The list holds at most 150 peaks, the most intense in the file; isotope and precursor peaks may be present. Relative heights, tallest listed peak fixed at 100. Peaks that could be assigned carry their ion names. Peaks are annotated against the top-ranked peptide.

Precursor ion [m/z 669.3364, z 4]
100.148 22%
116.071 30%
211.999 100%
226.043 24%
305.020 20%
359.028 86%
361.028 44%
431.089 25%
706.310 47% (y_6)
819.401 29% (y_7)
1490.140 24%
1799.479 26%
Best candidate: ESIAQIAAISAADEEVGSLIAEAMER
Conf.: 60%

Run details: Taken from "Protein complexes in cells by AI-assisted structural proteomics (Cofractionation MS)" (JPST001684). Organism: Bacillus subtilis subsp. subtilis str. 168. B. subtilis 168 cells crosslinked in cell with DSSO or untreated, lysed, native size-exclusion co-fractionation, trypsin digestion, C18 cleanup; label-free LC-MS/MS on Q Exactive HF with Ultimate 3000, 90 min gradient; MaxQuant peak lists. Experimental condition: strain: 168. Peptides were generated by digestion with trypsin.